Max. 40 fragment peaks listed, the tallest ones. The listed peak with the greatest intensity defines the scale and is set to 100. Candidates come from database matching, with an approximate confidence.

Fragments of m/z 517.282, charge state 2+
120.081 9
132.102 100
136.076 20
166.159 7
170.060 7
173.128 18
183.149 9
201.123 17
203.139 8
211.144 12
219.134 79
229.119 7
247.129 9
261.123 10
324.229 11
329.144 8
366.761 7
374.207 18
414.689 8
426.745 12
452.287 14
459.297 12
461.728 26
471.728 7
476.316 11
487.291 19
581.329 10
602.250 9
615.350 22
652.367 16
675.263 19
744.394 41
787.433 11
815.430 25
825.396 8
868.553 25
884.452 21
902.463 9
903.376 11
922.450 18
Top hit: YPLIQEASL - 98%
Mods: none | Formula: C48H76N10O15 | Theoretical neutral mass: 1032.5492 Da | Intensity explained: 68% | Backbone bonds with an ion: 7 of 8 | Measured neutral mass: 1032.549 Da | Order not fixed by the main ion series: Y1-P2
Marked peaks: 132.102 = y1+, 219.134 = y2+, 261.123 = b2+, 374.207 = b3+, 487.291 = b4+, 615.350 = b5+, 744.394 = b6+, 815.430 = b7+, 902.463 = b8+, 201.123 = y2-H2O+, 884.452 = b8-H2O+, 459.297 = a4+, 787.433 = a7+, 183.149 = internal PL-CO, 211.144 = internal PL, 324.229 = internal PLI, 329.144 = internal QEA, 452.287 = internal PLIQ, 581.329 = internal PLIQE, 652.367 = internal PLIQEA, 136.076 = imm. Y

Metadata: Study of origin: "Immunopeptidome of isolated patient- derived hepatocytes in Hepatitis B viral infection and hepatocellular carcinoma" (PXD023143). The origin of the sample is Homo sapiens. The sample: extract: HLA-I bound peptides (immunoprecipitation). A protease was not used on the sample before the peptides were measured. Instrument and fragmentation method: Orbitrap Fusion Lumos, HCD.